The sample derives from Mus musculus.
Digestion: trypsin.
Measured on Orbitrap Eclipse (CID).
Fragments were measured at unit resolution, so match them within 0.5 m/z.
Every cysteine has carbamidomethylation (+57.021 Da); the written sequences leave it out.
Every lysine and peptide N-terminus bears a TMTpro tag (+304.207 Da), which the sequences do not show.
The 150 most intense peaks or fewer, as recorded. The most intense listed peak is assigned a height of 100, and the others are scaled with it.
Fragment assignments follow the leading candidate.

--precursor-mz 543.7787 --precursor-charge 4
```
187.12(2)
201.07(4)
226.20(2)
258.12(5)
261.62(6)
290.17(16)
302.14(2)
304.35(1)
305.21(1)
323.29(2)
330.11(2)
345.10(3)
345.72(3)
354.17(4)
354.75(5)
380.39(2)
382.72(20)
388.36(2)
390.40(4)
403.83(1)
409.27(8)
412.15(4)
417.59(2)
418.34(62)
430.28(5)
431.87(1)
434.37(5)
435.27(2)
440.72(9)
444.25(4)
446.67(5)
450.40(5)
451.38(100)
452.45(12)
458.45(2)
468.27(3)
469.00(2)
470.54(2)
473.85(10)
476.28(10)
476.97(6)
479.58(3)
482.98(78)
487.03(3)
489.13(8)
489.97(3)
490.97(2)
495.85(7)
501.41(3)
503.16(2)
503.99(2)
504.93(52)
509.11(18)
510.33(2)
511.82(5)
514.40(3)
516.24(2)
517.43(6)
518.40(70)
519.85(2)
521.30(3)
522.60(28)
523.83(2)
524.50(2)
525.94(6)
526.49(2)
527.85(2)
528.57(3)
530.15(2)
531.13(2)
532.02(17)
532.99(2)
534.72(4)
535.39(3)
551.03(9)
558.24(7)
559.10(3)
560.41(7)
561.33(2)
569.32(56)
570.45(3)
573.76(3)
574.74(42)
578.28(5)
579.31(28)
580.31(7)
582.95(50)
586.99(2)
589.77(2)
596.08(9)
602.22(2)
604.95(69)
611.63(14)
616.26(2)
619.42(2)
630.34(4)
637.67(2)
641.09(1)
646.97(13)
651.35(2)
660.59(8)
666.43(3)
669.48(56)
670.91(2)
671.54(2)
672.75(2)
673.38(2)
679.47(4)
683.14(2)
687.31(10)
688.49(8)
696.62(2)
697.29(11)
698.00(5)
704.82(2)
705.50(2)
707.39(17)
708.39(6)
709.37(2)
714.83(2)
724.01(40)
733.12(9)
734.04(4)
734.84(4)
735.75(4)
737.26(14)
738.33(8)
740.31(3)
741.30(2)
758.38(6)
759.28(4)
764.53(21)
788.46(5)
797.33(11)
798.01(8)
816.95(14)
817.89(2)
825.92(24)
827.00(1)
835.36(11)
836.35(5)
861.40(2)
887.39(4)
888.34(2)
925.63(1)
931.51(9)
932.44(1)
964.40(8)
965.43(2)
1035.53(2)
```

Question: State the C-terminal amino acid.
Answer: It is lysine (K).

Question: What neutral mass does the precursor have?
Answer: Evaluating 4 × (m/z − 1.00728) gives 2171.086 Da.

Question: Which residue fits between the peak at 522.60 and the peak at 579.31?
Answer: Observed difference: 56.71. Matching residue: glycine (G). Residue mass: 57.02.

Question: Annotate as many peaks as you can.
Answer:
- 418.34: b6^2
- 440.72: y6^2
- 451.38: y1
- 452.45: y1 isotope
- 476.28: y7^2
- 482.98: b7^2
- 504.93: y8^2
- 518.40: b8^2
- 521.30: b2
- 522.60: y2
- 569.32: y9^2
- 578.28: b3
- 579.31: y3
- 580.31: y3 isotope
- 582.95: b9^2
- 596.08: y10-H2O^2
- 604.95: y10^2
- 611.63: b10^2
- 646.97: b11^2
- 660.59: y11-H2O^2
- 669.48: y11^2
- 697.29: b12^2
- 707.39: b4
- 724.01: b13-H2O^2
- 733.12: b13^2
- 764.53: b5
- 797.33: b14^2
- 816.95: b15-H2O^2
- 825.92: b15^2
- 835.36: b6
- 836.35: b6 isotope

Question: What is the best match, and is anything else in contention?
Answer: ESGEGAEAEGATAEGAK (99%)